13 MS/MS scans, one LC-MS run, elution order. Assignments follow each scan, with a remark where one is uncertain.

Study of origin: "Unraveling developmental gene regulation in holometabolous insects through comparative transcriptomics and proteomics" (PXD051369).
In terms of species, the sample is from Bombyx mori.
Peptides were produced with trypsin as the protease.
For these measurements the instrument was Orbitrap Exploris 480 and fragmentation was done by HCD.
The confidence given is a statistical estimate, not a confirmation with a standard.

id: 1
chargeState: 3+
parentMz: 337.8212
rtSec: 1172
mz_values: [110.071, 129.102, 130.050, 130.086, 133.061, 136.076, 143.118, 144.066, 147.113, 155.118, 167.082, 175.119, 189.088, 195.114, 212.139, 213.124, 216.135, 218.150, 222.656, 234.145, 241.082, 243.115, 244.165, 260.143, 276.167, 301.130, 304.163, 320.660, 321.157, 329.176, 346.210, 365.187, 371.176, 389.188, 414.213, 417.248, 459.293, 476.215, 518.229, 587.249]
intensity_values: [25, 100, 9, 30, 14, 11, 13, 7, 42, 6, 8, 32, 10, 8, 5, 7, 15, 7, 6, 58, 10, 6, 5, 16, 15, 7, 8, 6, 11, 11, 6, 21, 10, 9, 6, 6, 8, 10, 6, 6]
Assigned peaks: 147.11 (y1) | 234.15 (y2) | 365.19 (y3) | 260.14 (b2) | 389.19 (b3) | 518.23 (b4) | 129.10 (y1-H2O) | 130.09 (y1-NH3) | 216.14 (y2-H2O) | 476.22 (y4-H2O) | 243.12 (b2-NH3) | 371.18 (b3-H2O)
Best hit: KMEEEMSK, probability 0.99
Formula: C40H70N10O16S2
Residues whose order the peaks leave open: K1-M2

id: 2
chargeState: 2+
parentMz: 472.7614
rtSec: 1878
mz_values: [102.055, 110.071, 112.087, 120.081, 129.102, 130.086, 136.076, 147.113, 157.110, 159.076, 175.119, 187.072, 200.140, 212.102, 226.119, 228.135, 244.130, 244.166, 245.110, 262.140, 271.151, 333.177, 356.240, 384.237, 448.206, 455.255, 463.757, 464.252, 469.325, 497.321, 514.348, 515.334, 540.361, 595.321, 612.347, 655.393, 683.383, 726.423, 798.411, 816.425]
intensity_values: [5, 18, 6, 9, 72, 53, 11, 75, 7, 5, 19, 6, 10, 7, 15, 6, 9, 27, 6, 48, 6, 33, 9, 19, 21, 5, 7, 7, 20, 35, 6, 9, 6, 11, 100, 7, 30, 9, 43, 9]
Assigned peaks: 147.11 (y1) | 262.14 (y2) | 333.18 (y3) | 228.14 (b2) | 384.24 (b3) | 612.35 (b5) | 683.38 (b6) | 798.41 (b7) | 129.10 (y1-H2O) | 130.09 (y1-NH3) | 244.13 (y2-H2O) | 245.11 (y2-NH3) | 595.32 (b5-NH3) | 200.14 (a2) | 356.24 (a3) | 655.39 (a6) | 463.76 (p-H2O^2) | 464.25 (p-NH3^2) | 159.08 (int AD-CO) | 187.07 (int AD) | 112.09 (Imm-R-NH3)
Best hit: NIRDIADK, probability 0.98
Formula: C39H69N13O14
Organism: Bombyx mori
Residues whose order the peaks leave open: N1-I2, D4-I5

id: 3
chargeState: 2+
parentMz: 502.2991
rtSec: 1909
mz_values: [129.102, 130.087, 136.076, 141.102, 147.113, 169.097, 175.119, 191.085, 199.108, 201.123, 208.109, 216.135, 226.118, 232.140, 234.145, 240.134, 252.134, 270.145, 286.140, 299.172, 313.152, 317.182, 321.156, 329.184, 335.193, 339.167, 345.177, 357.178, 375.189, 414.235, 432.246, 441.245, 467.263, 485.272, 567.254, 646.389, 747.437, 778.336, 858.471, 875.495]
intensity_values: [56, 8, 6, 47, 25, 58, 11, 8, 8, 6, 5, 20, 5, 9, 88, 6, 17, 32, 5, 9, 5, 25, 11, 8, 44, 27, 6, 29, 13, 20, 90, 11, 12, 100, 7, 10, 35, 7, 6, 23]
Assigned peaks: 175.12 (y1) | 646.39 (y6) | 747.44 (y7) | 875.50 (y8) | 858.47 (y8-NH3) | 240.13 (b2-NH3) | 299.17 (b6-H2O^2)
Best hit: KQTGSLLTR, probability 0.90
Formula: C42H78N14O14
Organism: Bombyx mori
Residues whose order the peaks leave open: G4-T8

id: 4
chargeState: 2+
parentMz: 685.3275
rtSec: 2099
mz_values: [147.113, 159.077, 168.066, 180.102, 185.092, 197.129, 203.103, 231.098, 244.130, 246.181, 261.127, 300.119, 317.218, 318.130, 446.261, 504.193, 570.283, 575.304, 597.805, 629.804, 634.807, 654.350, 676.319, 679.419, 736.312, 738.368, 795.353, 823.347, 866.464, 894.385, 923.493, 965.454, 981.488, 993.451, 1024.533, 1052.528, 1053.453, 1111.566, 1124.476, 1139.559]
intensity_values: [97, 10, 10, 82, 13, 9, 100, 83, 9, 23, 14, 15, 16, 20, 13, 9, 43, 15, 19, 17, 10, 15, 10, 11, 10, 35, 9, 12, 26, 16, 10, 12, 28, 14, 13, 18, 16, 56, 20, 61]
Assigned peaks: 147.11 (y1) | 246.18 (y2) | 317.22 (y3) | 446.26 (y4) | 575.30 (y5) | 738.37 (y6) | 866.46 (y7) | 981.49 (y8) | 1052.53 (y9) | 1139.56 (y10) | 570.28 (y10^2) | 634.81 (y11^2) | 231.10 (b2) | 318.13 (b3) | 504.19 (b5) | 795.35 (b7) | 1124.48 (b10) | 300.12 (b3-H2O) | 203.10 (a2) | 676.32 (p-H2O^2) | 159.08 (int SA) | 244.13 (int DK)
Best hit: TESADKYEEAVK, probability 0.99
Formula: C58H92N14O24
Organism: Bombyx mori
Residues whose order the peaks leave open: none

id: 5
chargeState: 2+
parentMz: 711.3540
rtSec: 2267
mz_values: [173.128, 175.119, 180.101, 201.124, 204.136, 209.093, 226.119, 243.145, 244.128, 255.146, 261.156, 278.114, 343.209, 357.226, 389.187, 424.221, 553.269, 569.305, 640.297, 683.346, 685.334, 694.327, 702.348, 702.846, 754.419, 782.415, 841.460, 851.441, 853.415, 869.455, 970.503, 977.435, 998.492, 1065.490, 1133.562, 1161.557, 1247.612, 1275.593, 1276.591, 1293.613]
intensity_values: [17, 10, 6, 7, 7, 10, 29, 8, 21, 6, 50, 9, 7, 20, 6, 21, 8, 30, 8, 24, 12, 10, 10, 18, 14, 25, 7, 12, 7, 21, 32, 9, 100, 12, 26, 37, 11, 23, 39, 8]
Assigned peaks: 261.16 (y2) | 424.22 (y3) | 553.27 (y4) | 640.30 (y5) | 853.42 (y7) | 1065.49 (y9) | 201.12 (b2) | 357.23 (b3) | 569.31 (b5) | 683.35 (b6) | 782.42 (b7) | 869.46 (b8) | 998.49 (b9) | 1161.56 (b10) | 1275.59 (b11) | 243.15 (y2-H2O) | 244.13 (y2-NH3) | 851.44 (b8-H2O) | 173.13 (a2) | 754.42 (a7) | 841.46 (a8) | 970.50 (a9) | 1133.56 (a10) | 1247.61 (a11) | 702.35 (p-H2O^2) | 702.85 (p-NH3^2) | 278.11 (int YN)
Best hit: SIRPDNVSEYNK, probability 0.99
Formula: C60H96N18O22
Organism: Bombyx mori
Residues whose order the peaks leave open: S1-I2, P4-D5

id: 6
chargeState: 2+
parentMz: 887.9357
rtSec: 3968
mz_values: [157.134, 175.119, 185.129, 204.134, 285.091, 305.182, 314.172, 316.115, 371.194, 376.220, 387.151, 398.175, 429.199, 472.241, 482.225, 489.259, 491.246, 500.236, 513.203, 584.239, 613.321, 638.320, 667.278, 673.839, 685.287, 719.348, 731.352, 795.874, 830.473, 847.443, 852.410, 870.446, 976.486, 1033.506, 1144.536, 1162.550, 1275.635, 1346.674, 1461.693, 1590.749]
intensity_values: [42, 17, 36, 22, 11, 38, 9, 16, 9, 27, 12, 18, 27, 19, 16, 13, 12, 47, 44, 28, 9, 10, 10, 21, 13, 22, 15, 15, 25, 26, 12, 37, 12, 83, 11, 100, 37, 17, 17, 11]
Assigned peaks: 175.12 (y1) | 489.26 (y3) | 719.35 (y5) | 847.44 (y6) | 976.49 (y7) | 1033.51 (y8) | 1162.55 (y9) | 1275.64 (y10) | 638.32 (y10^2) | 1346.67 (y11) | 673.84 (y11^2) | 1461.69 (y12) | 731.35 (y12^2) | 1590.75 (y13) | 795.87 (y13^2) | 852.41 (y14^2) | 185.13 (b2) | 314.17 (b3) | 429.20 (b4) | 500.24 (b5) | 613.32 (b6) | 1144.54 (y9-H2O) | 482.23 (b5-H2O) | 157.13 (a2) | 472.24 (a5) | 316.12 (int EDA) | 371.19 (int AIEG)
Best hit: ALEDAIEGEKTEQWR, probability 0.99
Formula: C76H119N21O28
Organism: Bombyx mori
Residues whose order the peaks leave open: T11-E12, Q13-W14

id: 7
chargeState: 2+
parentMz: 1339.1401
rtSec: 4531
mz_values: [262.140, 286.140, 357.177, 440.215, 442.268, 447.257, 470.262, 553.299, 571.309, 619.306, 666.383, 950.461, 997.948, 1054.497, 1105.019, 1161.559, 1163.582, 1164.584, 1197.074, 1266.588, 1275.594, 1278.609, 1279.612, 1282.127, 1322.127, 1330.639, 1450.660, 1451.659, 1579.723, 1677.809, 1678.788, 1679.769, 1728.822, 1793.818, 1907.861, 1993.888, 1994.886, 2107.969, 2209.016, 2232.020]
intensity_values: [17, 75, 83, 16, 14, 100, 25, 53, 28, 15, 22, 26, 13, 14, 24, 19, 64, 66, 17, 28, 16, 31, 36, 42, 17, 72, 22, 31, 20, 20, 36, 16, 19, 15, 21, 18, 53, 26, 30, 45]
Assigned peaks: 262.14 (y2) | 447.26 (y4) | 619.31 (y6) | 950.46 (y9) | 1163.58 (y11) | 1278.61 (y12) | 1450.66 (y14) | 1993.89 (y19) | 286.14 (b3) | 357.18 (b4) | 470.26 (b5) | 571.31 (b6) | 553.30 (b6-H2O) | 666.38 (b7-H2O) | 442.27 (a5) | 1330.64 (p-NH3^2) | 1164.58 (y11 M+1) | 1279.61 (y12 M+1) | 1451.66 (y14 M+1)
Best hit: DGLALTLSNDVQGDDGRPAYGDGKDK, probability 0.99
Formula: C111H177N33O44
Residues whose order the peaks leave open: D1-L3, S8-Q12, G13-D14, G16-R17, P18-Y20, G21-D22, G23-K24, D25-K26

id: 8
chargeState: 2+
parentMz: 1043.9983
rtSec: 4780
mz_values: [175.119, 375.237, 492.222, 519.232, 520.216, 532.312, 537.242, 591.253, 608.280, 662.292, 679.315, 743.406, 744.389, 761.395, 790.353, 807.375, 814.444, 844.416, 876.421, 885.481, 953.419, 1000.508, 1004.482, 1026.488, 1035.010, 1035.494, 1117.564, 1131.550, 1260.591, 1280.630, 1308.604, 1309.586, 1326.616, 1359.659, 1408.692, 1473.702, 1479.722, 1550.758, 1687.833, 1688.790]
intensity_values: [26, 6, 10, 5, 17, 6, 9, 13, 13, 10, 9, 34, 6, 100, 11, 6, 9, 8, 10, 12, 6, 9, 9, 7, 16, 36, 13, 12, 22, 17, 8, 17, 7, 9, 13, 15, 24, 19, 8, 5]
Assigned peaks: 175.12 (y1) | 761.40 (y6) | 876.42 (y7) | 1004.48 (y8) | 1117.56 (y9) | 1280.63 (y10) | 1408.69 (y11) | 1479.72 (y12) | 1550.76 (y13) | 1687.83 (y14) | 844.42 (y14^2) | 537.24 (b5) | 608.28 (b6) | 679.32 (b7) | 807.38 (b8) | 1326.62 (b12) | 519.23 (b5-H2O) | 520.22 (b5-NH3) | 591.25 (b6-NH3) | 662.29 (b7-NH3) | 790.35 (b8-NH3) | 953.42 (b9-NH3) | 1308.60 (b12-H2O) | 1309.59 (b12-NH3) | 1035.49 (p-NH3^2)
Best hit: QAAEHAAQYLQDPNFLDR, probability 0.99
Formula: C91H135N27O30
Organism: Bombyx mori
Residues whose order the peaks leave open: Q1-E4, P13-D17

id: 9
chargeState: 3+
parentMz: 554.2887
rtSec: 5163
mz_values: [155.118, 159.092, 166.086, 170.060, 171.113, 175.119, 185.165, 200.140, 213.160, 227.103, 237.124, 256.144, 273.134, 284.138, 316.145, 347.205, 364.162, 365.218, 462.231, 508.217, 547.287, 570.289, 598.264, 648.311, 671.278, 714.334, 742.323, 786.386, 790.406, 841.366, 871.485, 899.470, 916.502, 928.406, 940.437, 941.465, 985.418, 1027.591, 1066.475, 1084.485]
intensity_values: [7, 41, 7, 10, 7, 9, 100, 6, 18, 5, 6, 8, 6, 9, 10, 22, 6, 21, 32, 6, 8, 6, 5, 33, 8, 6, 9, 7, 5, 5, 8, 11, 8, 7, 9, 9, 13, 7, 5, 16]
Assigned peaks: 166.09 (y1) | 237.12 (y2) | 365.22 (y3) | 213.16 (b2) | 185.17 (a2) | 364.16 (int PEH) | 598.26 (int PEHYA) | 159.09 (Imm-W)
Best hit: VIGSPEHYAWGVKAF, probability 0.90
Formula: C80H113N19O20
Residues whose order the peaks leave open: V1-I2, G3-V12
Probably mixed in: FREPQQLKPWTGVWDATR (4+), giving 175.12 (y1) | 347.21 (y3) | 462.23 (y4) | 648.31 (y5) | 786.39 (b6) | 899.47 (b7)

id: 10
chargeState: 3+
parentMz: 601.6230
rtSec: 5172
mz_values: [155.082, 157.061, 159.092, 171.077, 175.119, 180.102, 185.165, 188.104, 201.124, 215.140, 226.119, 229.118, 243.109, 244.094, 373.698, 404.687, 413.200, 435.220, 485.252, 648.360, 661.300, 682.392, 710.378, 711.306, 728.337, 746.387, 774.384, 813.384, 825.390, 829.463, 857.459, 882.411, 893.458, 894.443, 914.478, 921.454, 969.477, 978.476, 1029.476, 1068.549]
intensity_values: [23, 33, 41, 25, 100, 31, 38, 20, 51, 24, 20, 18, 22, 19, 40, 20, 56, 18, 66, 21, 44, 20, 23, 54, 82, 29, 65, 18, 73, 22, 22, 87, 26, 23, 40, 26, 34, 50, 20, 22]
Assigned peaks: 175.12 (y1) | 485.25 (y3) | 728.34 (y5) | 825.39 (y6) | 413.20 (y6^2) | 882.41 (y7) | 1029.48 (y8) | 661.30 (b5) | 774.38 (b6) | 921.45 (b7) | 978.48 (b8) | 711.31 (y5-NH3) | 404.69 (y6-NH3^2) | 857.46 (b7-CH4SO) | 914.48 (b8-CH4SO) | 746.39 (a6) | 893.46 (a7) | 155.08 (int GP) | 226.12 (int PQ) | 244.09 (int QD)
Best hit: LM[+15.9949]DRELFGPQDFYR, probability 0.99
Formula: C81H119N21O24S
Organism: Bombyx mori
Residues whose order the peaks leave open: L1-E5, Q10-D11, F12-Y13

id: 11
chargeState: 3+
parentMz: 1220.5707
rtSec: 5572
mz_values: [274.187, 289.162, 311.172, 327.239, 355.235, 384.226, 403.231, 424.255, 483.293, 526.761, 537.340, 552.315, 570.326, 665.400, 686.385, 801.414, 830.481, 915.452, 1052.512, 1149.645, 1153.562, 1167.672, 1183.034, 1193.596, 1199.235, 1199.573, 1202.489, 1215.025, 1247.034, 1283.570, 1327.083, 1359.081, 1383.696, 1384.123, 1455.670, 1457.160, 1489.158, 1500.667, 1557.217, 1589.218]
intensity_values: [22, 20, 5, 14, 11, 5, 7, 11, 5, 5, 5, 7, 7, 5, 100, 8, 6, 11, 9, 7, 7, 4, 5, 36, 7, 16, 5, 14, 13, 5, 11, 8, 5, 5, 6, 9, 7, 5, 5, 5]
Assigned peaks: 274.19 (y2) | 403.23 (y3) | 686.39 (y6) | 801.41 (y7) | 915.45 (y8) | 1052.51 (y9) | 526.76 (y9^2) | 1153.56 (y10) | 1500.67 (y13) | 1247.03 (y22^2) | 1359.08 (y24^2) | 1489.16 (y26^2) | 1589.22 (y28^2) | 355.24 (b4) | 483.29 (b5) | 570.33 (b6) | 830.48 (b8) | 1283.57 (y11-NH3) | 1327.08 (y24-CH4SO^2) | 1457.16 (y26-CH4SO^2) | 1557.22 (y28-CH4SO^2) | 552.32 (b6-H2O) | 665.40 (b7-H2O) | 1149.65 (b11-H2O) | 327.24 (a4) | 1199.24 (p-CH4SO^3) | 384.23 (int AAIQ) | 1199.57 (p-CH4SO^3 M+1)
Best hit: VAAIQSIFISHPTGEMMQAM[+15.9949]AEM[+15.9949]THNDPSVEVR, probability 0.25; else VAAIQSIFISHPTGEMM[+15.9949]QAMAEM[+15.9949]THNDPSVEVR, probability 0.25; else VAAIQSIFISHPTGEM[+15.9949]MQAMAEM[+15.9949]THNDPSVEVR, probability 0.20; else VAAIQSIFISHPTGEMM[+15.9949]QAM[+15.9949]AEMTHNDPSVEVR, probability 0.05
Localization is not certain.

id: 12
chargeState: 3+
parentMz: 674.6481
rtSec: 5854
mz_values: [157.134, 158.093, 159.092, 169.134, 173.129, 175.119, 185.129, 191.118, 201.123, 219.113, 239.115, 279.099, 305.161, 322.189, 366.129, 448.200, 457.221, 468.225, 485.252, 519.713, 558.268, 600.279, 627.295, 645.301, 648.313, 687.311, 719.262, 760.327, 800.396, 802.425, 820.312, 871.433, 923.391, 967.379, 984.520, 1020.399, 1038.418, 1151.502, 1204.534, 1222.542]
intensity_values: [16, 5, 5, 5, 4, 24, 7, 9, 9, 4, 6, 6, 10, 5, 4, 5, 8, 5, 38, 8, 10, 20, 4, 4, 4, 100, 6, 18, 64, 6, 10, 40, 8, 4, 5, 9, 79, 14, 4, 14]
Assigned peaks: 175.12 (y1) | 322.19 (y2) | 485.25 (y3) | 600.28 (y4) | 687.31 (y5) | 800.40 (y6) | 871.43 (y7) | 984.52 (y8) | 219.11 (b2) | 457.22 (b4) | 558.27 (b5) | 645.30 (b6) | 760.33 (b7) | 923.39 (b8) | 1038.42 (b9) | 519.71 (b9^2) | 1151.50 (b10) | 1222.54 (b11) | 158.09 (y1-NH3) | 305.16 (y2-NH3) | 468.23 (y3-NH3) | 627.30 (b6-H2O) | 1020.40 (b9-H2O) | 1204.53 (b11-H2O) | 191.12 (a2) | 157.13 (int LA-CO) | 173.13 (int IS-CO) | 185.13 (int LA) | 201.12 (int IS) | 239.12 (int TH) | 279.10 (int DY) | 366.13 (int SDY)
Best hit: AFTHTSDYDLAISDYFR, probability 0.99
Formula: C92H128N22O30
Organism: Bombyx mori
Residues whose order the peaks leave open: A1-F2, T3-H4

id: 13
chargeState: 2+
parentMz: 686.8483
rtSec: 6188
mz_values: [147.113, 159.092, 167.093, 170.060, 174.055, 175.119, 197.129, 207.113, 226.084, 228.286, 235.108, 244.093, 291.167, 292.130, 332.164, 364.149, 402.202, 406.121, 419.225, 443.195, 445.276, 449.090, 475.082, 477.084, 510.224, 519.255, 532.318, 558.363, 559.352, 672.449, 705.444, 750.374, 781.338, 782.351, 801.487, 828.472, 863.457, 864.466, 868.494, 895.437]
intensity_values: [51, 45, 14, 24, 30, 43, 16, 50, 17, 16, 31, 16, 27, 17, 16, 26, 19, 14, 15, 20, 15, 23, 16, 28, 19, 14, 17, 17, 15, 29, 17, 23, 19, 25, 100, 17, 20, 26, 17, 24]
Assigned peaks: 147.11 (y1) | 445.28 (y4) | 558.36 (y5) | 868.49 (y7) | 244.09 (b2) | 226.08 (b2-H2O)
Best hit: ENFNYFLNALK, probability 0.90
Formula: C65H93N15O18
Residues whose order the peaks leave open: E1-N2, F3-N4, Y5-F6, N8-L10